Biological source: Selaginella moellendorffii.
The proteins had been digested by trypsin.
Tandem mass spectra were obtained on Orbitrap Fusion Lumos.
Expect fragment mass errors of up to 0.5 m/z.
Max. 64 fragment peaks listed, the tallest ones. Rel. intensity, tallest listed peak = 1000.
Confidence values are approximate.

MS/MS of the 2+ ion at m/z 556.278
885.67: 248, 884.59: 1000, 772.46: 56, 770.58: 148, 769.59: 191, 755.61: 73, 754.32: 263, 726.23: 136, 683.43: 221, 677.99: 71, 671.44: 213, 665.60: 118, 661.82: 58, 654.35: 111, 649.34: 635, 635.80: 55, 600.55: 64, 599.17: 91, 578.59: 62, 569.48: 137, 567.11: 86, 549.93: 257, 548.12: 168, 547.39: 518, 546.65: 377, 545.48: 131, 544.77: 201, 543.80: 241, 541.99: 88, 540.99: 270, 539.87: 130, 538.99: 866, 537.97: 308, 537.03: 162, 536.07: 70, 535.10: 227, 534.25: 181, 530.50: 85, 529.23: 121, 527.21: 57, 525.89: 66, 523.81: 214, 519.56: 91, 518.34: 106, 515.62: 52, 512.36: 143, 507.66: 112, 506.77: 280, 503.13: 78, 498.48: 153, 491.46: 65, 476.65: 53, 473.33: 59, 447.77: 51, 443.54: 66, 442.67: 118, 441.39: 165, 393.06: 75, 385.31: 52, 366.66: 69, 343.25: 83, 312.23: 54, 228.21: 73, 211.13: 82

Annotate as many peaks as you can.
ion	m/z
y2	312.23
y3	441.39
y4	569.48
y6	769.59
y6^2+	385.31
y7	884.59
b2	228.21
b3	343.25
b6	671.44
b2-17	211.13
b6-17	654.35
a7	772.46
precursor-18^2+	547.39
y7 iso1	885.67

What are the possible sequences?
1. VQDSLQEHR (confident, 99%)

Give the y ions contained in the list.
y2, y3, y4, y6 and y7.

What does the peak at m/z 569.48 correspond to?
What appears at m/z 569.48 is y4, namely the last 4 residues (QEHR), charge 1+.

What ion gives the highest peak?
At m/z 884.59: y7, corresponding to the last 7 residues (DSLQEHR), charge 1+.

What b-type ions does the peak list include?
b2, b3 and b6.